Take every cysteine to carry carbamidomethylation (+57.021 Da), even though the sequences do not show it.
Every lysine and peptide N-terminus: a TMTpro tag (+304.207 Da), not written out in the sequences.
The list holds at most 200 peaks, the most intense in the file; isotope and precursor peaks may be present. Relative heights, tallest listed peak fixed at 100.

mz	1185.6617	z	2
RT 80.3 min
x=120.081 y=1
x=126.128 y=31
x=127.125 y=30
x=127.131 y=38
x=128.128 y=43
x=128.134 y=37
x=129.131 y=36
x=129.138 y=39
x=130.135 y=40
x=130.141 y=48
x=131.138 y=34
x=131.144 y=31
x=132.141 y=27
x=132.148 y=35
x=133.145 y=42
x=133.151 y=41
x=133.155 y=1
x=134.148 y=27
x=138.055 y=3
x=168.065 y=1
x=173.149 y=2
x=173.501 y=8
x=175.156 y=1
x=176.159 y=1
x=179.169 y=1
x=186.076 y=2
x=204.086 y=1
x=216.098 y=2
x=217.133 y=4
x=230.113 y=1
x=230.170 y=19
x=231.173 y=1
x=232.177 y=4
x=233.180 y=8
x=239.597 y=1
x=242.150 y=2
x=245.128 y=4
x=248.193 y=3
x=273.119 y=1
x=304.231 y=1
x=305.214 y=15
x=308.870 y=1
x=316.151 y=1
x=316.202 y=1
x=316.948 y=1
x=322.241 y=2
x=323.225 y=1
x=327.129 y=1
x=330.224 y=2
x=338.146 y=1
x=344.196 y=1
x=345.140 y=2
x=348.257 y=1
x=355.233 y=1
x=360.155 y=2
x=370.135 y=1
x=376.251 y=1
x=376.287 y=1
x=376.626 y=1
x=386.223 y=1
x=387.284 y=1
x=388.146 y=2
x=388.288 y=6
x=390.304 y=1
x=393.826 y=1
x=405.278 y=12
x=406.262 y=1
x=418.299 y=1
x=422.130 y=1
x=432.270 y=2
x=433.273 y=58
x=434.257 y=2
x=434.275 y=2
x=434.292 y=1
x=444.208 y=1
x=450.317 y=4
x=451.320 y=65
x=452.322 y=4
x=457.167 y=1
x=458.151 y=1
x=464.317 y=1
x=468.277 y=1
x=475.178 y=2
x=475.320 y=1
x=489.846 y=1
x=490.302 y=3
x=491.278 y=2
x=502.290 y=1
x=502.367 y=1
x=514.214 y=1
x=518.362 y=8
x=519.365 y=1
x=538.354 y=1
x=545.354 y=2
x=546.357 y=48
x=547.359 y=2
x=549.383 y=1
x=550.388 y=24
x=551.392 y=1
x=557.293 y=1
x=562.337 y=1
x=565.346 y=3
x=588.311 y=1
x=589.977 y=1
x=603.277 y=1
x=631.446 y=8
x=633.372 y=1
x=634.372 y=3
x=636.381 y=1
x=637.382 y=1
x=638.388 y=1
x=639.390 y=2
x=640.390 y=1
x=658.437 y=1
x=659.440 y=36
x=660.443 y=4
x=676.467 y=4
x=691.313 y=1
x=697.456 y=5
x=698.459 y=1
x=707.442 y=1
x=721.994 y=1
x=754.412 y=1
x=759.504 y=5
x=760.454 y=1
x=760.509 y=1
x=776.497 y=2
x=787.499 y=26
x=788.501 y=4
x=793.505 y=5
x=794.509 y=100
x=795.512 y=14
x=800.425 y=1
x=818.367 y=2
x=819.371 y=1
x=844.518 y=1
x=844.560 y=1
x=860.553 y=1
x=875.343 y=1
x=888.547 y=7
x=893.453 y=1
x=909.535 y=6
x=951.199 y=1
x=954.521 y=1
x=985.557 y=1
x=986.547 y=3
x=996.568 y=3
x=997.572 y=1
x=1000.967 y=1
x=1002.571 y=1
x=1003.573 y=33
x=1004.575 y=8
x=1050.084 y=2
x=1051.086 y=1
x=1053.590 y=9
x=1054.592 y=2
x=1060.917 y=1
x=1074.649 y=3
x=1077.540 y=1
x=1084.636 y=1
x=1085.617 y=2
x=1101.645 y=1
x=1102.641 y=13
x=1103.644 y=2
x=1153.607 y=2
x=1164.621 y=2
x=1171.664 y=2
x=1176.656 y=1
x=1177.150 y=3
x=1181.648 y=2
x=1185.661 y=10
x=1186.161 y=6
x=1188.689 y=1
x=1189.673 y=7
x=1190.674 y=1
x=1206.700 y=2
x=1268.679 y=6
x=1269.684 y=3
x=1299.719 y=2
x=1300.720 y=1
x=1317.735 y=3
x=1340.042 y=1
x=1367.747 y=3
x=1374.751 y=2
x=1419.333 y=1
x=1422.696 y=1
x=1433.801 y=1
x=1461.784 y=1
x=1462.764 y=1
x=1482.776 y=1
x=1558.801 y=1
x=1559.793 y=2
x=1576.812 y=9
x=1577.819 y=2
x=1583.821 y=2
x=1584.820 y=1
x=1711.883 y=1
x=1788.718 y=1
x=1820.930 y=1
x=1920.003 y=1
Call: QLLQTDVSQGSDPFVK (firm)
Modifications: only the fixed ones | Elemental formula: C93[13C]14H174N22[15N]4O33 | Calculated mass: 2369.3088 Da | Cleavages seen: 15 of 15 | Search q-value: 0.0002 | Source protein: Synaptotagmin-17 (Syt17, Q62807) | Precursor neutral mass: 2369.309 Da
Assigned peaks:
120.081  imm(F)
126.128  reporter ion
127.125  reporter ion
127.131  reporter ion
128.128  reporter ion
128.134  reporter ion
129.131  reporter ion
129.138  reporter ion
130.135  reporter ion
130.141  reporter ion
131.138  reporter ion
131.144  reporter ion
132.141  reporter ion
132.148  reporter ion
133.145  reporter ion
133.151  reporter ion
133.155  reporter ion
134.148  reporter ion
216.098  int SQ
217.133  int PF-CO
230.113  int QT
242.150  int LQ
245.128  int PF
273.119  int SQG
305.214  cleaved tag
316.151  int TDV
327.129  int QTD-H2O
344.196  int PFV
345.140  int QTD
355.233  int LLQ
360.155  int DPF
388.146  int QGSD
405.278  a(1)+
433.273  b(1)+
434.275  b(1)+ iso1
434.292  y(1)-NH3+
444.208  int QTDV
451.320  y(1)+
452.322  y(1)+ iso1
518.362  a(2)+
519.365  a(2)+ iso1
546.357  b(2)+
547.359  b(2)+ iso1
550.388  y(2)+
551.392  y(2)+ iso1
631.446  a(3)+
659.440  b(3)+
660.443  b(3)+ iso1
697.456  y(3)+
698.459  y(3)+ iso1
759.504  a(4)+
760.509  a(4)+ iso1
776.497  y(4)-H2O+
787.499  b(4)+
788.501  b(4)+ iso1
794.509  y(4)+
795.512  y(4)+ iso1
860.553  a(5)+
888.547  b(5)+
909.535  y(5)+
985.557  b(6)-H2O+
986.547  b(6)-NH3+
996.568  y(6)+
997.572  y(6)+ iso1
1003.573  b(6)+
1004.575  b(6)+ iso1
1053.590  y(7)+
1054.592  y(7)+ iso1
1074.649  a(7)+
1084.636  b(7)-H2O+
1085.617  b(7)-NH3+
1102.641  b(7)+
1103.644  b(7)+ iso1
1164.621  y(8)-NH3+
1171.664  b(8)-H2O+
1176.656  precursor-H2O++
1177.150  precursor-NH3++
1181.648  y(8)+
1185.661  precursor++
1186.161  precursor++ iso1
1189.673  b(8)+
1190.674  b(8)+ iso1
1268.679  y(9)+
1269.684  y(9)+ iso1
1299.719  b(9)-H2O+
1300.720  b(9)-H2O+ iso1
1317.735  b(9)+
1367.747  y(10)+
1374.751  b(10)+
1461.784  b(11)+
1482.776  y(11)+
1558.801  b(12)-H2O+
1559.793  b(12)-NH3+
1576.812  b(12)+
1577.819  b(12)+ iso1
1583.821  y(12)+
1584.820  y(12)+ iso1
1711.883  y(13)+
1820.930  b(14)+
1920.003  b(15)+

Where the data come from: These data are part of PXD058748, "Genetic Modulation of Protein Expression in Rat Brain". The sample material stems from Rattus norvegicus. Sample details: material: whole brain. Protein cleavage by trypsin. The measurements used Orbitrap Fusion as the mass spectrometer and HCD for fragmentation.